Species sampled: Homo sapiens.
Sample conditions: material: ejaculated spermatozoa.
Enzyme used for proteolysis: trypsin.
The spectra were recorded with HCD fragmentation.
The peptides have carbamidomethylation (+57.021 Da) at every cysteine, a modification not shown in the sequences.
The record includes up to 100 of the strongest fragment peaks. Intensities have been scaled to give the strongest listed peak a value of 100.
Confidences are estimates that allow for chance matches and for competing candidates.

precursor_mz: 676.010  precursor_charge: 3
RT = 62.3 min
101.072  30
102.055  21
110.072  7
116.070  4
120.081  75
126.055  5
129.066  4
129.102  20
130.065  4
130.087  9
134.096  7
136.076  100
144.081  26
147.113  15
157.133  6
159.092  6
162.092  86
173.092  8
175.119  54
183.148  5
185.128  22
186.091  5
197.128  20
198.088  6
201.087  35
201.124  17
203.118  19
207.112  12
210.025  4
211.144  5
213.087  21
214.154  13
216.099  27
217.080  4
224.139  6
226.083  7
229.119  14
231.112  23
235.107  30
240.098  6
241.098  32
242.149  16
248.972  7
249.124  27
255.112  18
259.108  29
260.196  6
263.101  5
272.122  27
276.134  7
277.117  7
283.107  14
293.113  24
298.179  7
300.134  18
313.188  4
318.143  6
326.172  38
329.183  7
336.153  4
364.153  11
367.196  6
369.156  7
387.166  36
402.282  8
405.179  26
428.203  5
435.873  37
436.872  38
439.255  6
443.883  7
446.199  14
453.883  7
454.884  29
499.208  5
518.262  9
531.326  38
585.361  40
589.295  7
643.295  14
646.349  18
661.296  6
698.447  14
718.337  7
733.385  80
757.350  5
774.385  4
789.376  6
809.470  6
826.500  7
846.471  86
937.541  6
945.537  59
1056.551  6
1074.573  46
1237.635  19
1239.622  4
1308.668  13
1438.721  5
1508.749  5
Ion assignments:
- imm(Q), 101.072
- imm(E), 102.055
- imm(F), 120.081
- imm(Y), 136.076
- internal-LA-CO, 157.133
- a1, 162.092
- internal-AE-CO, 173.092
- y1, 175.119
- internal-LA, 185.128
- internal-SQ-H2O, 198.088
- internal-AE, 201.087
- internal-LS, 201.124
- internal-AY-CO, 207.112
- internal-QL-CO, 214.154
- internal-SQ, 216.099
- internal-EV, 229.119
- internal-AY, 235.107
- internal-QL, 242.149
- a2, 249.124
- b2-H2O, 259.108
- internal-AEA, 272.122
- b2, 277.117
- internal-YE, 293.113
- internal-QLA, 313.188
- internal-SQL, 329.183
- internal-EAY, 364.153
- y6^2+, 367.196
- b3-H2O, 387.166
- y3, 402.282
- b3, 405.179
- b4, 518.262
- y4, 531.326
- b5, 589.295
- y5, 646.349
- b6, 718.337
- y6, 733.385
- b7, 789.376
- y7, 846.471
- y8, 945.537
- y9-H2O, 1056.551
- y9, 1074.573
- y10, 1237.635
- y11, 1308.668
- y13, 1508.749
Assignment: [Acetyl]-FSQLAEAYEVLSDEVKR
ID confidence: very high, 99%
Also possible: nothing close
Modifications: acetylation on the N-terminus; Theoretical neutral mass: 2025.0055 Da; Matched intensity: 64%; Backbone bonds with an ion: 14 of 16; Organism: Homo sapiens; Residues the ladder does not order: F1-S2, V15-K16